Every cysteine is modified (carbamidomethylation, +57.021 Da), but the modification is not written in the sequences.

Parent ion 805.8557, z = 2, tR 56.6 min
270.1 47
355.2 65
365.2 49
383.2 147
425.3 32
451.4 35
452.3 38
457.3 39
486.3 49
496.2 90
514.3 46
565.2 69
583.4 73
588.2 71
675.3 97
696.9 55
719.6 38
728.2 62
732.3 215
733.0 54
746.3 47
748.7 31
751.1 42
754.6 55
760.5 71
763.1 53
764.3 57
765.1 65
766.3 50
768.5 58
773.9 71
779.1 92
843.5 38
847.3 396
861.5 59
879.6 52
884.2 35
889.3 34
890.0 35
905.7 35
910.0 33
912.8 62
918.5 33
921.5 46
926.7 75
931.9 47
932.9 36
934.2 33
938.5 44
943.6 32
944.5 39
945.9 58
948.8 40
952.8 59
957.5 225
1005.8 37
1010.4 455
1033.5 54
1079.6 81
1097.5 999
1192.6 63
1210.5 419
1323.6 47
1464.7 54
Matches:
1) EASILSYDGSMYM(+15.99)K	70%
2) EASILSYDGSM(+15.99)YMK	30%
These differ only in where the modification sits.
Measured neutral mass: 1609.697 Da
Fragment ions for the leading candidate:
457.3: y3
588.2: y4
675.3: y5
732.3: y6
847.3: y7
1010.4: y8
1097.5: y9
1210.5: y10
1323.6: y11
514.3: b5
764.3: b7
1079.6: y9-H2O
270.1: b3-H2O
383.2: b4-H2O
496.2: b5-H2O
583.4: b6-H2O
746.3: b7-H2O
861.5: b8-H2O
918.5: b9-H2O
486.3: a5

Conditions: The study covers Mus musculus and Rattus norvegicus. Sample details: material: brain membrane fraction; treatment: affinity purification with anti-NRX3; method: Orbitrap Elite, CID top10. Digestion enzyme: trypsin. Fragmented using CID. Low-resolution MS/MS; allow 0.5 m/z on fragment masses.